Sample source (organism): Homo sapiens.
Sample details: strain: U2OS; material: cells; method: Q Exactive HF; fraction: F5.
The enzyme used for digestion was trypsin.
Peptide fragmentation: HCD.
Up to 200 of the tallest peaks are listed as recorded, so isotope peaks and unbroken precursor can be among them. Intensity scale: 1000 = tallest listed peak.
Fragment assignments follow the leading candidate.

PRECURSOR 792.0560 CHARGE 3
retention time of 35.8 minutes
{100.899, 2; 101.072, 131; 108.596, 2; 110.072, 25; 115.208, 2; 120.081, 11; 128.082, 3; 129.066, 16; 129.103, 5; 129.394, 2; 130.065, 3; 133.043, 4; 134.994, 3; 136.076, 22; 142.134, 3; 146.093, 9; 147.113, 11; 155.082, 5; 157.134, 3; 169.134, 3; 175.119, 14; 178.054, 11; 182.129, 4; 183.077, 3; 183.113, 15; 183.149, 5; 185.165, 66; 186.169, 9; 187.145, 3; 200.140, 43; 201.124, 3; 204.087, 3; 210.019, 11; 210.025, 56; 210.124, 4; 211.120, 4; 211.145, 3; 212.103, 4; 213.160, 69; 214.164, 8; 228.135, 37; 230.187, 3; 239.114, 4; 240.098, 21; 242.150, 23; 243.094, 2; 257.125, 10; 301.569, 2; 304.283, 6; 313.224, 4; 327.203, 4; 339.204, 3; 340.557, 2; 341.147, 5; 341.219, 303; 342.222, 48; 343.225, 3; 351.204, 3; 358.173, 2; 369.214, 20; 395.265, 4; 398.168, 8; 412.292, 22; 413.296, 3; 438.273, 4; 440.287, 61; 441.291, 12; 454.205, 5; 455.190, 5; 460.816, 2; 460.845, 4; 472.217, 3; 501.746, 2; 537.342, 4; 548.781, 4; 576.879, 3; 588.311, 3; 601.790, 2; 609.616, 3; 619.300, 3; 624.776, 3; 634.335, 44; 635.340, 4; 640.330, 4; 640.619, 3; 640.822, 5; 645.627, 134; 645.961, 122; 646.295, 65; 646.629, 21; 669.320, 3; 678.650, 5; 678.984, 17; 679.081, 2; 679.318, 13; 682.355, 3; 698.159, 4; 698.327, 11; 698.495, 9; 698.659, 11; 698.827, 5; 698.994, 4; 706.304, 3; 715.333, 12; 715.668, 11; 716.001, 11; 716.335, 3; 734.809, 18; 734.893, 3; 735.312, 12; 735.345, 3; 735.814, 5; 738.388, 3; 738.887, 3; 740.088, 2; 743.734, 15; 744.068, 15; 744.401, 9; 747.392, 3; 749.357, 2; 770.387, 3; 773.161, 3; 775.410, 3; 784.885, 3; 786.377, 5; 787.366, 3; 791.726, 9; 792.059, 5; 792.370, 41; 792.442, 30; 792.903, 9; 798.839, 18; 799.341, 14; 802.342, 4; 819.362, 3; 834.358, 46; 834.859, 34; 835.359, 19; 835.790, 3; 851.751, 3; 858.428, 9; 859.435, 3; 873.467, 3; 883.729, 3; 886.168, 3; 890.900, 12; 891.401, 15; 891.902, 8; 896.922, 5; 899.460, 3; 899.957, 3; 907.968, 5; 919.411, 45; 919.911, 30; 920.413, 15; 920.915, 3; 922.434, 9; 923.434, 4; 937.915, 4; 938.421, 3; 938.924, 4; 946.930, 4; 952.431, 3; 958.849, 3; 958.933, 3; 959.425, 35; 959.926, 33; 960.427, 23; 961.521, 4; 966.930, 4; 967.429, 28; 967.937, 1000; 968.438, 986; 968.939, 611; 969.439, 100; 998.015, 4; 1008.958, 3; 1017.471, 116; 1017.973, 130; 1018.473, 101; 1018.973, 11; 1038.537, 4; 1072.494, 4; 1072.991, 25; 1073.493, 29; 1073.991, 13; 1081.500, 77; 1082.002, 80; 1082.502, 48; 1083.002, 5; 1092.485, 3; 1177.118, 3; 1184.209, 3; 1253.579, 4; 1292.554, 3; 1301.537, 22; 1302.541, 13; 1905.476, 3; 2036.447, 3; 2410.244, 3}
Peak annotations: y1 175.119, y6 634.335, y7 749.357, y12++ 706.304, y13++ 734.809, y14++ 798.839, y15++ 834.358, y16++ 890.900, y17++ 919.411, y18++ 967.937, y19++ 1017.471, y19+++ 678.650, y20++ 1081.500, b2 213.160, b3 341.219, b4 440.287, b5 537.342, y18-H2O++ 958.933, y18-NH3++ 959.425, y19-NH3++ 1008.958, y20-H2O++ 1072.494, y20-NH3++ 1072.991, a2 185.165, a3 313.224, a4 412.292, parent-NH3+++ 786.377, parent+++ 792.059, int PG 155.082, int QV-CO 200.140, int QV 228.135, int LQ 242.150, int AQG 257.125, int PGLA 339.204, int LQVP 438.273, int REDA 472.217, imm(Q) 101.072, imm(C(cam)) 133.043, a2 isotope 186.169, b2 isotope 214.164, b3 isotope 342.222, b3 2nd isotope 343.225, a4 isotope 413.296, b4 isotope 441.291, y6 isotope 635.340, y13++ isotope 735.312, y13++ 2nd isotope 735.814, y14++ isotope 799.341, y15++ isotope 834.859, y15++ 2nd isotope 835.359, y16++ isotope 891.401, y16++ 2nd isotope 891.902, y17++ isotope 919.911, y17++ 2nd isotope 920.413, y17++ 3rd isotope 920.915, y18-NH3++ isotope 959.926, y18-NH3++ 2nd isotope 960.427, y18++ isotope 968.438, y18++ 2nd isotope 968.939, y18++ 3rd isotope 969.439, y19++ isotope 1017.973, y19++ 2nd isotope 1018.473, y19++ 3rd isotope 1018.973, y20-NH3++ isotope 1073.493, y20-NH3++ 2nd isotope 1073.991, y20++ isotope 1082.002, y20++ 2nd isotope 1082.502, y20++ 3rd isotope 1083.002
Possible peptides: {"VLQVPGLAQGGC(cam)C(cam)REDAMVASR": "90%"}
Modifications: carbamidomethylation on C12 and carbamidomethylation on C13 | Theoretical neutral mass: 2373.1352 Da | Matched intensity: 80% | Protein: Zinc finger protein with KRAB and SCAN domains 4 (ZKSCAN4, Q969J2) | Protein positions: 191-212 | Species: Homo sapiens | Residues whose order the peaks leave open: V1-L2, G11-E15, A17-S21